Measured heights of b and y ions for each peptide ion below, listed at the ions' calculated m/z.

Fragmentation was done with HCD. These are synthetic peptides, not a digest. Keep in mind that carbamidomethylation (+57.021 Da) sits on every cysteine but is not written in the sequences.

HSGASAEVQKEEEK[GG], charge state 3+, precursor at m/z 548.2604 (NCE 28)
640.269 : 100 = b7
691.813 : 55 = b13++
261.156 : 46 = y1
627.291 : 46 = b12++
904.437 : 39 = y6
739.337 : 34 = b8
867.396 : 29 = b9
511.226 : 26 = b6
776.378 : 23 = y5
370.172 : 18 = b8++
562.770 : 18 = b11++
753.358 : 15 = y13++
225.098 : 14 = b2
1003.505 : 11 = y7
320.638 : 10 = b7++
681.331 : 10 = y11++
440.189 : 9 = b5
502.256 : 9 = y7++
452.722 : 7 = y6++

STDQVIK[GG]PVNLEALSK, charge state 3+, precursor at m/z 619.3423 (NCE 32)
970.557 : 100 = y9
774.436 : 40 = y7
606.851 : 34 = y10++
189.087 : 21 = b2
432.173 : 19 = b4
531.241 : 18 = b5
485.782 : 16 = y9++
547.309 : 16 = y5
660.393 : 16 = y6
418.266 : 15 = y4
234.145 : 13 = y2
873.504 : 11 = y8
147.113 : 9 = y1
1212.695 : 9 = y10
663.393 : 8 = y11++
304.114 : 7 = b3
347.229 : 7 = y3
644.325 : 7 = b6
712.927 : 4 = y12++
886.463 : 4 = b7
1325.779 : 4 = y11
834.470 : 2 = y14++

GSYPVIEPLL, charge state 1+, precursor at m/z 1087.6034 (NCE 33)
342.239 : 100 = y3
245.186 : 43 = y2
504.245 : 39 = b5
405.177 : 31 = b4
471.281 : 19 = y4
746.372 : 16 = b7
780.487 : 16 = y7
617.329 : 15 = b6

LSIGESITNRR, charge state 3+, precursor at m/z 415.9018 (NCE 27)
566.807 : 100 = y10++
523.291 : 71 = y9++
466.749 : 52 = y8++
201.123 : 10 = b2
373.717 : 9 = y6++
438.238 : 3 = y7++
915.478 : 3 = b9
175.119 : 2 = y1

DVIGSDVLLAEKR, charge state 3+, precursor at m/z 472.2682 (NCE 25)
600.851 : 100 = y11++
544.309 : 62 = y10++
215.103 : 21 = b2
616.378 : 11 = y5
729.462 : 9 = y6
515.798 : 8 = y9++
503.294 : 7 = y4
303.214 : 5 = y2
472.282 : 4 = y8++
472.240 : 3 = b5
175.119 : 2 = y1
328.187 : 2 = b3
414.769 : 2 = y7++
432.257 : 2 = y3
828.530 : 2 = y7
1087.611 : 2 = y10

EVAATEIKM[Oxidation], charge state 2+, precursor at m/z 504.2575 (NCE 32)
294.148 : 100 = y2
779.397 : 96 = y7
637.323 : 93 = y5
407.232 : 58 = y3
708.360 : 57 = y6
229.118 : 52 = b2
536.275 : 35 = y4
166.053 : 26 = y1
300.155 : 17 = b3
319.165 : 11 = y5++
354.683 : 2 = y6++
601.283 : 2 = b6
878.465 : 2 = y8

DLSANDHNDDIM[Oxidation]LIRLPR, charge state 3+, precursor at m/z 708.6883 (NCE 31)
754.904 : 100 = y12++
948.473 : 96 = y16++
229.118 : 91 = b2
514.326 : 70 = y8++
869.439 : 68 = y14++
812.417 : 60 = y13++
686.374 : 59 = y11++
904.957 : 51 = y15++
316.150 : 47 = b3
1097.413 : 26 = b10
175.119 : 23 = y1
571.839 : 23 = y9++
629.353 : 19 = y10++
272.172 : 13 = y2
385.256 : 13 = y3
753.316 : 11 = b7
982.386 : 11 = b9
387.187 : 9 = b4
867.359 : 6 = b8
384.266 : 4 = y6++
501.230 : 4 = b5
541.357 : 2 = y4

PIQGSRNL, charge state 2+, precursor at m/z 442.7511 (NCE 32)
674.358 : 100 = y6
546.299 : 37 = y5
787.442 : 32 = y7
211.144 : 15 = b2
132.102 : 6 = y1
339.203 : 4 = b3
489.278 : 3 = y4
753.400 : 2 = b7

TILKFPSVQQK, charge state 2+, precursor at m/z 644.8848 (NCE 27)
686.383 : 100 = y6
833.452 : 86 = y7
215.139 : 60 = b2
537.819 : 52 = y9++
603.386 : 33 = b5
961.547 : 33 = y8
1074.631 : 28 = y9
328.223 : 22 = b3
481.277 : 18 = y8++
147.113 : 13 = y1
456.318 : 12 = b4
275.171 : 10 = y2
1014.598 : 10 = b9
886.540 : 6 = b8
403.230 : 5 = y3
589.330 : 5 = y5
594.361 : 5 = y10++
417.229 : 2 = y7++
502.298 : 2 = y4
700.439 : 2 = b6

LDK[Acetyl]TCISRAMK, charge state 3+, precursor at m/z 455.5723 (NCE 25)
626.313 : 100 = y10++
568.799 : 45 = y9++
483.747 : 19 = y8++
147.113 : 9 = y1
229.118 : 9 = b2
592.324 : 6 = y5
399.224 : 5 = b3
544.282 : 5 = b9++
433.223 : 4 = y7++
865.438 : 4 = y7
966.486 : 4 = y8
609.802 : 3 = b10++
705.408 : 3 = y6
278.153 : 1 = y2

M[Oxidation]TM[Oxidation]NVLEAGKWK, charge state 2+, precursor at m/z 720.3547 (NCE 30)
831.472 : 100 = y7
147.113 : 56 = y1
718.388 : 50 = y6
589.346 : 42 = y5
1044.584 : 42 = y9
609.237 : 41 = b5
333.192 : 39 = y2
249.090 : 31 = b2
518.309 : 25 = y4
647.302 : 25 = b11++
510.169 : 22 = b4
1191.619 : 22 = y10
1293.597 : 21 = b11
396.126 : 13 = b3
646.837 : 13 = y11++
930.541 : 12 = y8

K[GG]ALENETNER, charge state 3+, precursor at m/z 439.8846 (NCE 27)
519.252 : 100 = y4
418.204 : 71 = y3
314.182 : 34 = b2
427.266 : 34 = b3
670.352 : 33 = b5
556.309 : 24 = b4
762.338 : 18 = y6
175.119 : 17 = y1
648.295 : 17 = y5
799.394 : 11 = b6
260.130 : 6 = y4++